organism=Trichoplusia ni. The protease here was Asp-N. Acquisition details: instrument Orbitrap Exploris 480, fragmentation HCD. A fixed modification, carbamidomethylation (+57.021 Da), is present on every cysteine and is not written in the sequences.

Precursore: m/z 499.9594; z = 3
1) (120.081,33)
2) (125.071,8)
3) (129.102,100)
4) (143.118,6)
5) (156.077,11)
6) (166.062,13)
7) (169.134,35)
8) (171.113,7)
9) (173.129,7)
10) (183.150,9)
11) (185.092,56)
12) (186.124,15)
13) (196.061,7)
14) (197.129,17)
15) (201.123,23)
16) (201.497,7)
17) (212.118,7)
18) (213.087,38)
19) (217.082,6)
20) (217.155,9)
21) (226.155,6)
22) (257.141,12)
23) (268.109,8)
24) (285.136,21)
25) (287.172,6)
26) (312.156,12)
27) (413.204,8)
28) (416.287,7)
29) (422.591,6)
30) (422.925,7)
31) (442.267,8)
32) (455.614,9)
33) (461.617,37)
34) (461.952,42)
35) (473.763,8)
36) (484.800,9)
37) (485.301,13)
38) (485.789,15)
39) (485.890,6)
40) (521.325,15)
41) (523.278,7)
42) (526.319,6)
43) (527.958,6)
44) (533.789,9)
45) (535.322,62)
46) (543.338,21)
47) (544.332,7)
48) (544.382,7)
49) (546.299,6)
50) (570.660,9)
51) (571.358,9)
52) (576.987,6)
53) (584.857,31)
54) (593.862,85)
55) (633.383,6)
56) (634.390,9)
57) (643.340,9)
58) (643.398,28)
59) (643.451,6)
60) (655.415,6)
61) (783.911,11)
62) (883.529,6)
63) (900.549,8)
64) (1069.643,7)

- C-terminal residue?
  V (valine).

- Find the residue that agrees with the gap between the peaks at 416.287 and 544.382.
  The spacing of 128.095 matches lysine (K), whose residue mass is 128.095.

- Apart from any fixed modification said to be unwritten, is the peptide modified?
  No, none to report.

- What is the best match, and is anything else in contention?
  DPVTGKQEVKKAVV
Probability correct: 0.99
Other contenders: none

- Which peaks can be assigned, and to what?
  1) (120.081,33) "unknown"
2) (125.071,8) "unknown"
3) (129.102,100) "unknown"
4) (143.118,6) "unknown"
5) (156.077,11) "unknown"
6) (166.062,13) "unknown"
7) (169.134,35) "unknown"
8) (171.113,7) "unknown"
9) (173.129,7) "unknown"
10) (183.150,9) "unknown"
11) (185.092,56) "a2"
12) (186.124,15) "unknown"
13) (196.061,7) "unknown"
14) (197.129,17) "unknown"
15) (201.123,23) "unknown"
16) (201.497,7) "unknown"
17) (212.118,7) "unknown"
18) (213.087,38) "b2"
19) (217.082,6) "unknown"
20) (217.155,9) "y2"
21) (226.155,6) "unknown"
22) (257.141,12) "unknown"
23) (268.109,8) "unknown"
24) (285.136,21) "unknown"
25) (287.172,6) "TGK internal"
26) (312.156,12) "b3"
27) (413.204,8) "b4"
28) (416.287,7) "y4"
29) (422.591,6) "unknown"
30) (422.925,7) "unknown"
31) (442.267,8) "y8-NH3²⁺"
32) (455.614,9) "unknown"
33) (461.617,37) "y13³⁺"
34) (461.952,42) "y13³⁺ 13C"
35) (473.763,8) "unknown"
36) (484.800,9) "unknown"
37) (485.301,13) "unknown"
38) (485.789,15) "unknown"
39) (485.890,6) "unknown"
40) (521.325,15) "unknown"
41) (523.278,7) "unknown"
42) (526.319,6) "unknown"
43) (527.958,6) "unknown"
44) (533.789,9) "unknown"
45) (535.322,62) "unknown"
46) (543.338,21) "y10²⁺"
47) (544.332,7) "unknown"
48) (544.382,7) "y5"
49) (546.299,6) "unknown"
50) (570.660,9) "unknown"
51) (571.358,9) "unknown"
52) (576.987,6) "unknown"
53) (584.857,31) "y11-H2O²⁺"
54) (593.862,85) "y11²⁺"
55) (633.383,6) "unknown"
56) (634.390,9) "y12-H2O²⁺"
57) (643.340,9) "unknown"
58) (643.398,28) "y12²⁺"
59) (643.451,6) "y6"
60) (655.415,6) "unknown"
61) (783.911,11) "unknown"
62) (883.529,6) "y8-NH3"
63) (900.549,8) "y8"
64) (1069.643,7) "unknown"